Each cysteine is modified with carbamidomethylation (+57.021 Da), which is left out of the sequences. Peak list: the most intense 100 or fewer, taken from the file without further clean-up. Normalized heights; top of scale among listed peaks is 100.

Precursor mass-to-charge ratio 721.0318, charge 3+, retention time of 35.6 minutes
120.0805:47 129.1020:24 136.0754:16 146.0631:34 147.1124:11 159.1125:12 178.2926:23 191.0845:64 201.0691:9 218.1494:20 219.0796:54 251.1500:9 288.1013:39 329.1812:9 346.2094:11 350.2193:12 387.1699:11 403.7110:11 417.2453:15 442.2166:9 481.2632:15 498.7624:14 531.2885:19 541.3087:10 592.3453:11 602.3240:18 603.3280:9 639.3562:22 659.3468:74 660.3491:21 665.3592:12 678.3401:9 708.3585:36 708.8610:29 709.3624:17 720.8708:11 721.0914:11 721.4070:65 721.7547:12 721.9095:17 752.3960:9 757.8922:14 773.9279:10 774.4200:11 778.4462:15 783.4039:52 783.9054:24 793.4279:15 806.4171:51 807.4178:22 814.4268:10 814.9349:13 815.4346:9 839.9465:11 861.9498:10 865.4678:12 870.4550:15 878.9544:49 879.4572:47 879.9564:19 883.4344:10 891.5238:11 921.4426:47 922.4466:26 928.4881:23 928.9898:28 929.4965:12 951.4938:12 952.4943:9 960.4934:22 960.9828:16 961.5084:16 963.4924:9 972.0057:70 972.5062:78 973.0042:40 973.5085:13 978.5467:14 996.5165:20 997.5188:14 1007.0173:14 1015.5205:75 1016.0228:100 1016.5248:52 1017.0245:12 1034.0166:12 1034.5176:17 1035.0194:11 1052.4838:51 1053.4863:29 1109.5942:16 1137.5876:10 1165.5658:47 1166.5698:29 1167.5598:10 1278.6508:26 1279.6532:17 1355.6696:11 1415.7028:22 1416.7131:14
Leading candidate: MSSVELVHLLMDFGANAQAK (very high, 99%)
Mass error: +1.3 ppm
Share of listed intensity explained: 74%
Backbone bonds with an ion: 19 of 19
Protein match: Ankyrin repeat and SOCS box protein 9 (Asb9, Q91ZT8)
Location: 205-224
Species: Mus musculus
Annotated peaks: 147.11 y1, 218.15 y2, 346.21 y3, 417.25 y4, 531.29 y5, 602.32 y6, 659.35 y7, 806.42 y8, 403.71 y8^2, 921.44 y9, 1052.48 y10, 1165.57 y11, 1278.65 y12, 1415.70 y13, 708.36 y13^2, 757.89 y14^2, 814.43 y15^2, 878.95 y16^2, 928.49 y17^2, 972.01 y18^2, 1015.52 y19^2, 219.08 b2, 883.43 b8, 442.22 b8^2, 996.52 b9, 498.76 b9^2, 1109.59 b10, 1355.67 b12, 678.34 b12^2, 129.10 y1-H2O, 329.18 y3-NH3, 963.49 y18-NH3^2, 1007.02 y19-NH3^2, 201.07 b2-H2O, 288.10 b3-H2O, 387.17 b4-H2O, 191.08 a2, 251.15 internal HL, 350.22 internal LVH, 120.08 imm F, 603.33 y6 iso1, 660.35 y7 iso1, 708.86 y13^2 iso1, 709.36 y13^2 iso2, 807.42 y8 iso1, 814.93 y15^2 iso1, 815.43 y15^2 iso2, 879.46 y16^2 iso1, 879.96 y16^2 iso2, 922.45 y9 iso1, 928.99 y17^2 iso1, 929.50 y17^2 iso2, 972.51 y18^2 iso1, 973.00 y18^2 iso2, 973.51 y18^2 iso3, 997.52 b9 iso1, 1016.02 y19^2 iso1, 1016.52 y19^2 iso2, 1017.02 y19^2 iso3, 1053.49 y10 iso1, 1166.57 y11 iso1, 1279.65 y12 iso1, 1416.71 y13 iso1

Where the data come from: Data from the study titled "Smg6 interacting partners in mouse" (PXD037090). The sample comes from Mus musculus. Conditions of this sample: material: chromatoid body from testis; genotype: control (Smg6 floxed, Ngn3-Cre negative); extract: DDX4 immunoprecipitation (chromatoid body isolation). Digestion protease: trypsin. Mass spectrometer LTQ Orbitrap Elite, fragmentation HCD.